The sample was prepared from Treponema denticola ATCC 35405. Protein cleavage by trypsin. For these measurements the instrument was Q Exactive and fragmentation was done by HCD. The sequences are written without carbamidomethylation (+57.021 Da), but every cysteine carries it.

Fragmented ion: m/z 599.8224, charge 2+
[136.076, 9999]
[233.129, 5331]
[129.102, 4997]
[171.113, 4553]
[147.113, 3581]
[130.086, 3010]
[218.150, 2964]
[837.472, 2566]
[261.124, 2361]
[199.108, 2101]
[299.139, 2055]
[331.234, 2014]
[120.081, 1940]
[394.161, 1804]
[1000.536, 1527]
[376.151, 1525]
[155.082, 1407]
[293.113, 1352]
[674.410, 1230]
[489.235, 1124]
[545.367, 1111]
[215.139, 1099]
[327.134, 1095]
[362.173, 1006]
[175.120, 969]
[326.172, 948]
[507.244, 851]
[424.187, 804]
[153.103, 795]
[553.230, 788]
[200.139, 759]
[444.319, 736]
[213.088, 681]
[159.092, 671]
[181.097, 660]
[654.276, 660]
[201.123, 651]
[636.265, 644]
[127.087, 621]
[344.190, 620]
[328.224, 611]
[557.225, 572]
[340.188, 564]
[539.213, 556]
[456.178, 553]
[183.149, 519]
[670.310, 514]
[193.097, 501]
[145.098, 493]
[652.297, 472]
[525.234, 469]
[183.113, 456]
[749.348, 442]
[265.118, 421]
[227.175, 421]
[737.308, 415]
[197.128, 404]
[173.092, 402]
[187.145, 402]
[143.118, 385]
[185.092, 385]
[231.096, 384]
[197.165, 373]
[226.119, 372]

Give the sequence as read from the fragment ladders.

Given a precursor m/z of 599.8224 and a charge of 2+, the neutral mass equals 1197.630 Da.

y series (read from the C-terminus; start 19.018, water plus a proton):
y1 147.113: +128.095 = K
y2 218.150: +71.037 = A
y3 331.234: +113.084 = L/I
y4 444.319: +113.085 = L/I
y5 545.367: +101.048 = T
y6 674.410: +129.043 = E
y7 837.472: +163.062 = Y
y8 1000.536: +163.064 = Y
Delta mass, final y ion to intact peptide (MH+): 198.10 = tentatively P + T, order unknown

The b ions, taken from the N-terminus, build up from a proton (1.007):
b2 199.108: +198.101 = tentatively P + T, order unknown
b3 362.173: +163.065 = Y
b4 525.234: +163.061 = Y
b5 654.276: +129.042 = E

These singly charged ions give only part of the sequence: [198.101]YYETLLAK. Leu and Ile weigh the same, so both are written L.

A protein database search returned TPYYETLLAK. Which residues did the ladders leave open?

The gap of 198.101 is TP, calculated 198.100.
Calculated mass 1197.628 Da; observed 1197.630 Da.

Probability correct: 99%
Peak annotations: y1-H2O at 129.102, y1-NH3 at 130.086, immonium Y at 136.076, y1 at 147.113, a2 at 171.113, b2-H2O at 181.097, int TL-CO at 187.145, int TL-H2O at 197.128, b2 at 199.108, y2-H2O at 200.139, y2-NH3 at 201.123, int ET-H2O at 213.088, int TL at 215.139, y2 at 218.150, int LL at 227.175, int ET at 231.096, int PY-CO at 233.129, int PY at 261.124, int YE-CO at 265.118, int YE at 293.113, int YY-CO at 299.139, int YY at 327.134, int TLL at 328.224, y3 at 331.234, b3 at 362.173, int YET-H2O at 376.151, int YET at 394.161, int PYY at 424.187, y4 at 444.319, int YYE at 456.178, int YETL at 507.244, b4 at 525.234, y5 at 545.367, int PYYE at 553.230, int YYET at 557.225, b5-H2O at 636.265, b5 at 654.276, y6 at 674.410, b6-H2O at 737.308, y7 at 837.472, y8 at 1000.536